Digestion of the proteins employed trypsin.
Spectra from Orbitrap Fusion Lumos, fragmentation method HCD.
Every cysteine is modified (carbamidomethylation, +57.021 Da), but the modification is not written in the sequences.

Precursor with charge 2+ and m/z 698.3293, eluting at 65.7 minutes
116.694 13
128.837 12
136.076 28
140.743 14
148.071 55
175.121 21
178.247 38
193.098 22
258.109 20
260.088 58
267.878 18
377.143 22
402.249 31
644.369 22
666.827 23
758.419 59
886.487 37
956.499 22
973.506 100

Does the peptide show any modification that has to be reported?
No, none.

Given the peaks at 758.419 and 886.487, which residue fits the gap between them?
The gap equals 128.068 and corresponds to glutamine (Q), which has a residue mass of 128.059.

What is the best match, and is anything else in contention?
SDGYSQNEINIR (confidence 0.99)

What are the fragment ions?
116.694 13 none
128.837 12 none
136.076 28 immonium Y
140.743 14 none
148.071 55 none
175.121 21 y1
178.247 38 none
193.098 22 none
258.109 20 none
260.088 58 b3
267.878 18 none
377.143 22 none
402.249 31 y3
644.369 22 y5
666.827 23 none
758.419 59 y6
886.487 37 y7
956.499 22 y8-NH3
973.506 100 y8